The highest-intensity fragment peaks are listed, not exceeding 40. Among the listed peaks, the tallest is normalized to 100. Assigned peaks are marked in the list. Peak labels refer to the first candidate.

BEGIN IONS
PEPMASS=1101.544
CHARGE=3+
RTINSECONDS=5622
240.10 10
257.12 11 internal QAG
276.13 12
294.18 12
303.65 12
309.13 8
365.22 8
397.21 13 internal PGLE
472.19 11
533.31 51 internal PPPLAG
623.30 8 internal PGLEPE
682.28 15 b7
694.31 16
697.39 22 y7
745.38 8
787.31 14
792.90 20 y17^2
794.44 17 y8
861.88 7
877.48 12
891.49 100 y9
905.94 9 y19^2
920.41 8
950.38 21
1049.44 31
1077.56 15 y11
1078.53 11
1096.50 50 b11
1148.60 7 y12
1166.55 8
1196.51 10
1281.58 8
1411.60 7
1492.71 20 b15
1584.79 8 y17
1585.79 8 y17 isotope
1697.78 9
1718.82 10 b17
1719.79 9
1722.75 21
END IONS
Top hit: SPSHSGEPFGLPGLEPEPGGPQAGEPPPPLAGDK
Confidence: probable, 90%
Molecular formula: C147H220N38O49
Monoisotopic mass: 3301.5891 Da
Bond coverage: 9 of 33
Protein match: Zinc finger protein 48 (ZNF48, Q96MX3)
Organism: Homo sapiens

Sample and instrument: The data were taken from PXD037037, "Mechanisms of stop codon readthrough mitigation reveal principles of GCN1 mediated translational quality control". The study's record names Caenorhabditis elegans and Homo sapiens. Proteolysis: trypsin. Spectra were recorded on Q Exactive HF using HCD fragmentation.